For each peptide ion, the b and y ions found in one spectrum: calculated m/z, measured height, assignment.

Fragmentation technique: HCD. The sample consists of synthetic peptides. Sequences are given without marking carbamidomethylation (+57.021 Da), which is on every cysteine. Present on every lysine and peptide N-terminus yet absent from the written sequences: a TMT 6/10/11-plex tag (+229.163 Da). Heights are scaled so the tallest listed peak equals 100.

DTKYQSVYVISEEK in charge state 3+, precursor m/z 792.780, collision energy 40
345.1971 18 b1
376.2757 55 y1
402.2550 9 b3(2+)
446.2448 6 b2
483.7867 12 b4(2+)
505.3183 31 y2
547.8160 54 b5(2+)
591.3320 100 b6(2+)
634.3609 22 y3
640.8661 73 b7(2+)
721.3929 74 y4
722.3978 89 b8(2+)
771.9321 14 b9(2+)
803.5027 6 b3
828.4741 5 b10(2+)
834.4770 48 y5
871.9901 2 b11(2+)
933.5454 20 y6
936.5114 5 b12(2+)
966.5660 7 b4
1016.5720 4 y13(2+)
1094.6246 10 b5
1096.6088 23 y7
1181.6566 11 b6
1195.6771 4 y8
1280.7251 7 b7
1282.7092 6 y9
1410.7678 3 y10
1443.7885 5 b8
1542.8568 2 b9

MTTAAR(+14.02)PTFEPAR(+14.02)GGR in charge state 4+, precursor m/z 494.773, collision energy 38
175.1190 19 y1
232.1404 8 y2
289.1619 21 y3
314.1879 100 y6(2+)
361.2107 7 b1
367.8648 10 y10(3+)
378.7092 3 y7(2+)
438.2522 24 b6(2+)
448.2495 9 y12(3+)
452.2434 17 y8(2+)
462.2584 9 b2
471.9285 12 y13(3+)
502.7672 20 y9(2+)
537.3024 22 b8(2+)
539.2936 23 y15(3+)
551.2936 96 y10(2+)
563.3060 15 b3
582.3171 7 b14(3+)
610.8366 30 b9(2+)
634.3431 25 b4
675.3579 60 b10(2+)
705.3802 11 b5
723.8843 3 b11(2+)
759.4028 6 b12(2+)
808.4368 14 y15(2+)
844.4612 32 b13(2+)
875.4970 3 b6

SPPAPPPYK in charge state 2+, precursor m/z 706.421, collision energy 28
317.2022 33 b1
367.2259 2 y4(2+)
376.2757 4 y1
414.2550 1 b2
415.7523 10 y5(2+)
548.3236 100 y8(2+)
582.3448 26 b4
636.3918 5 y3
679.3976 2 b5
733.4446 9 y4
830.4974 28 y5
901.5345 2 y6
998.5872 3 y7
1036.5665 1 b8
1095.6400 11 y8

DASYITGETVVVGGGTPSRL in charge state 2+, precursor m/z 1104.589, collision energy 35
288.2030 3 y2
345.1971 86 b1
375.2350 1 y3
416.2343 50 b2
472.2878 24 y4
503.2663 80 b3
573.3355 4 y5
630.3569 5 y6
666.3297 100 b4
687.3784 7 y7
744.3999 40 y8
779.4137 67 b5
843.4683 26 y9
853.4596 1 y17(2+)
880.4614 27 b6
937.4828 9 b7
942.5367 20 y10
1039.0417 12 b19(2+)
1041.6051 10 y11
1066.5254 24 b8
1142.6528 21 y12
1167.5731 16 b9
1266.6415 15 b10
1271.6954 7 y13
1328.7168 29 y14
1365.7100 17 b11
1429.7645 46 y15
1464.7783 9 b12
1521.7998 2 b13
1542.8486 19 y16
1578.8213 1 b14
1705.9119 9 y17
1736.8904 2 b16
1792.9440 10 y18
1863.9811 10 y19

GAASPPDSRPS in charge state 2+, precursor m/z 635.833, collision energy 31
203.1026 10 y2
287.1917 3 b1
358.2288 5 b2
359.2037 1 y3
429.2659 7 b3
446.2358 100 y4
516.2979 20 b4
534.7854 36 b9(2+)
583.3118 3 b10(2+)
755.3682 6 y7
825.4304 54 b7
842.4003 3 y8
913.4374 3 y9
984.4745 1 y10

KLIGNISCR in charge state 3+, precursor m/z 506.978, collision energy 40
175.1190 44 y1
294.2177 43 b1(2+)
335.1496 7 y2
350.7597 41 b2(2+)
407.3018 21 b3(2+)
422.1816 12 y3
435.8125 23 b4(2+)
492.8340 100 b5(2+)
535.2657 7 y4
549.3760 18 b6(2+)
587.4281 8 b1
592.8920 14 b7(2+)
649.3086 6 y5
672.9073 10 b8(2+)
700.5121 3 b2
706.3301 46 y6
819.4141 23 y7
870.6177 1 b4
932.4982 23 y8
984.6606 8 b5

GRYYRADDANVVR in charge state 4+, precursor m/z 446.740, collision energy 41
175.1190 100 y1
187.1315 3 y3(2+)
222.1500 23 b2(2+)
274.1874 50 y2
287.1917 3 b1
303.6817 5 b3(2+)
309.1784 18 b5(3+)
332.8574 2 b6(3+)
371.1997 99 b7(3+)
373.2558 32 y3
385.2133 12 b4(2+)
409.5420 88 b8(3+)
433.2211 12 b9(3+)
443.2928 2 b2
463.2639 5 b5(2+)
471.2354 43 b10(3+)
487.2987 29 y4
498.7825 5 b6(2+)
508.2676 2 y9(2+)
556.2960 19 b7(2+)
558.3358 51 y5
589.7993 4 y10(2+)
613.8094 30 b8(2+)
649.3279 10 b9(2+)
671.3309 8 y11(2+)
673.3628 29 y6
706.3494 44 b10(2+)
769.4194 4 b4
788.3897 3 y7
859.4268 4 y8

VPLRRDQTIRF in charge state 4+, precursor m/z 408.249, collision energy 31
166.0863 15 y1
284.5307 7 b5(3+)
322.1874 17 y2
322.8730 67 b6(3+)
329.2386 100 b1
348.2419 3 b4(2+)
364.5405 4 y8(3+)
365.5592 5 b7(3+)
399.2418 8 b8(3+)
426.2914 6 b2
434.5861 13 y10(3+)
435.2714 28 y3
436.9365 8 b9(3+)
468.2565 8 y7(2+)
483.8059 23 b6(2+)
536.3191 26 y4
651.3755 7 y10(2+)
664.3777 35 y5
779.4046 3 y6

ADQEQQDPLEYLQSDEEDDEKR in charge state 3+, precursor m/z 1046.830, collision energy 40
175.1190 22 y1
266.6920 16 y2(2+)
301.2073 18 b1
331.2133 15 y3(2+)
388.7268 12 y4(2+)
416.2343 76 b2
446.2403 4 y5(2+)
510.7616 2 y6(2+)
532.3768 21 y2
544.2928 39 b3
575.2829 10 y7(2+)
632.7964 1 y8(2+)
661.4194 26 y3
673.3354 52 b4
676.3124 3 y9(2+)
740.3417 2 y10(2+)
776.4464 23 y4
796.8837 2 y11(2+)
801.3940 41 b5
878.4153 3 y12(2+)
891.4733 7 y5
929.4526 21 b6
1020.5159 5 y6
1044.4795 100 b7
1048.0051 5 y15(2+)
1141.5323 2 b8
1149.5585 14 y7
1254.6163 5 b9
1264.5854 6 y8
1351.6174 15 y9
1383.6589 7 b10
1419.6412 1 y21(2+)
1479.6760 5 y10
1546.7223 1 b11
1592.7601 7 y11
1755.8235 5 y12
1884.8661 2 y13

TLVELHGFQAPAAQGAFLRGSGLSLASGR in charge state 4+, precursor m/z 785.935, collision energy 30
175.1190 5 y1
331.2179 2 b1
444.3019 1 b2
461.7816 22 b6(2+)
490.2923 34 b7(2+)
543.3704 3 b3
563.8265 19 b8(2+)
605.9990 5 y19(3+)
627.8558 41 b9(2+)
663.3744 48 b10(2+)
672.4130 25 b4
724.9020 2 y15(2+)
746.4179 2 b19(3+)
747.4193 3 b12(2+)
760.4312 2 y8
765.4251 2 b20(3+)
782.9379 2 b13(2+)
788.9313 5 y16(2+)
823.7751 11 y25(3+)
824.4499 10 y17(2+)
847.4632 2 y9
859.9684 6 y18(2+)
904.4847 4 y10
908.4948 100 y19(2+)
910.9965 2 b16(2+)
922.5559 5 b6
937.5068 2 y28(3+)
941.5220 8 b26(3+)
944.0134 36 y20(2+)
1008.0427 32 y21(2+)
1081.5769 18 y22(2+)
1110.0876 52 y23(2+)
1178.6171 3 y24(2+)
1254.7043 2 b9